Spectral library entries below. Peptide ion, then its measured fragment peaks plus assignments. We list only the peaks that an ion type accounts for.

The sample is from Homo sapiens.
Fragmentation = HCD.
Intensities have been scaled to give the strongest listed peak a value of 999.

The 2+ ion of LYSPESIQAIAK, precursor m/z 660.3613
(101.071, 223) = immonium Q
(129.102, 226) = y1-H2O
(130.086, 135) = y1-NH3
(136.075, 784) = immonium Y
(147.112, 306) = y1
(157.096, 137) = int(SP-CO)
(185.091, 133) = int(SP)
(199.106, 144) = int(PE-CO)
(217.081, 530) = int(ES)
(218.148, 193) = y2
(227.101, 163) = int(PE)
(242.148, 130) = int(IQ)
(249.158, 999) = a2
(277.153, 619) = b2
(364.185, 200) = b3
(478.772, 826) = y9++
(513.287, 210) = y10-H2O++
(522.288, 335) = y10++
(530.331, 128) = y5
(730.443, 375) = y7
(842.453, 440) = y8-NH3
(859.486, 187) = y8
(956.535, 612) = y9
(1043.567, 460) = y10
Assignment confidence: high, 99%

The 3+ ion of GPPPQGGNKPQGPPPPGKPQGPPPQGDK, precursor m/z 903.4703
(127.087, 836) = a2
(155.082, 815) = b2
(226.119, 66) = int(PQ)
(252.135, 196) = b3
(582.301, 65) = int(PQGGNK)
(641.326, 85) = y6
(700.371, 88) = y14++
(738.379, 120) = y7
(748.898, 134) = y15++
(795.401, 144) = y8
(797.423, 176) = y16++
(819.760, 74) = y25+++
(833.427, 76) = b9
(844.950, 94) = b18++
(852.111, 584) = y26+++
(884.464, 76) = b19-H2O++
(897.797, 68) = p-NH3+++
(938.491, 108) = y19++
(1020.512, 416) = y10
(1058.536, 127) = b11
(1088.066, 57) = y22++
(1115.559, 81) = b12
(1116.577, 224) = y23++
(1172.102, 69) = y24-NH3++
(1212.611, 72) = b13
(1220.629, 83) = y25-NH3++
(1229.137, 694) = y25++
(1269.154, 149) = y26-NH3++
(1277.664, 999) = y26++
(1302.682, 192) = y13
(1399.735, 178) = y14
(1496.786, 130) = y15
Assignment confidence: high, 99%

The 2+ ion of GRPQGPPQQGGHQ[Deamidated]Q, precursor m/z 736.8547
(110.072, 301) = immonium H
(197.104, 289) = b2-NH3
(214.130, 348) = b2
(226.119, 62) = int(PQ)
(258.109, 166) = y2-H2O
(267.109, 100) = int(HQ[Deamidated])
(381.152, 79) = int(GGHQ[Deamidated])
(413.179, 200) = y3
(439.242, 142) = b4
(470.199, 71) = y4
(496.264, 207) = b5
(527.222, 217) = y5
(590.293, 78) = b12-H2O++
(590.786, 93) = b12-NH3++
(593.317, 97) = b6
(599.298, 703) = b12++
(638.252, 86) = y6-NH3
(654.813, 64) = b13-H2O++
(655.312, 148) = b13-NH3++
(663.819, 999) = b13++
(727.849, 459) = p-H2O++
(728.345, 571) = p-NH3++
(790.434, 97) = a8
(818.429, 258) = b8
(880.392, 83) = y8
(918.492, 131) = a9
(946.487, 368) = b9
(977.445, 198) = y9
(1003.506, 205) = b10
(1032.539, 93) = a11
(1034.467, 170) = y10
(1060.530, 585) = b11
(1197.589, 224) = b12
(1259.579, 292) = y12
Assignment confidence: fairly high, 95%